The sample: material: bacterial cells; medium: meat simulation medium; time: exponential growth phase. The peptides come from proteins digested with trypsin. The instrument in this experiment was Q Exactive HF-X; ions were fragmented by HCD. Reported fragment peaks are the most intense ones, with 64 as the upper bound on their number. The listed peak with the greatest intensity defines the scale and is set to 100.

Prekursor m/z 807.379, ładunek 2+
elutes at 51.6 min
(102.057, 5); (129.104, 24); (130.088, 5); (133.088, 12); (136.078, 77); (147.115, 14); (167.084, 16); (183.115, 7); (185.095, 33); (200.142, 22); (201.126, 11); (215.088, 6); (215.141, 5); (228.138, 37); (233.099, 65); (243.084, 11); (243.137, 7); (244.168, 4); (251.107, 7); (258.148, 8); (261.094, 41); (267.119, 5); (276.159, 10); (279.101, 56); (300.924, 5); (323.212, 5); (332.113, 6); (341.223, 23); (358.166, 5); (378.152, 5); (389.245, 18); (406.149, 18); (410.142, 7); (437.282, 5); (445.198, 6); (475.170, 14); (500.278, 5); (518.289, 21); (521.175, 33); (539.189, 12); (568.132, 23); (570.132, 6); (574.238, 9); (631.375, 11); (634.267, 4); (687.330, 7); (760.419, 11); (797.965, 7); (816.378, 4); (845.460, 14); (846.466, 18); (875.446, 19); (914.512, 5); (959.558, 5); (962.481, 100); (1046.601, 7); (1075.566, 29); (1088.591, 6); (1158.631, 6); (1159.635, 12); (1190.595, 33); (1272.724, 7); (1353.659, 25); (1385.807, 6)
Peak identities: 102.057 -> a1 | 129.104 -> y1-18 | 130.088 -> y1-17 | 136.078 -> Y immonium | 147.115 -> y1 | 183.115 -> int(IS-18) | 201.126 -> int(IS) | 215.141 -> int(EI-28) | 233.099 -> a2 | 243.084 -> b2-18 | 243.137 -> int(EI) | 251.107 -> int(YD-28) | 258.148 -> y2-18 | 261.094 -> b2 | 276.159 -> y2 | 279.101 -> int(YD) | 332.113 -> int(SDE) | 358.166 -> int(DEI) | 389.245 -> y3 | 406.149 -> b3-18 | 410.142 -> int(MYD) | 445.198 -> int(ISDE) | 500.278 -> y4-18 | 518.289 -> y4 | 521.175 -> b4-18 | 539.189 -> b4 | 631.375 -> y5 | 634.267 -> b5-18 | 760.419 -> y6 | 875.446 -> y7 | 962.481 -> y8 | 1075.566 -> y9 | 1190.595 -> y10 | 1353.659 -> y11
Leading candidate: EMYDISDEIELEK 0.99
Theoretical neutral mass: 1612.7178 Da
Matched intensity: 68%
Cleavages seen: 11 of 12
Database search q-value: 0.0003
Measured neutral mass: 1612.743 Da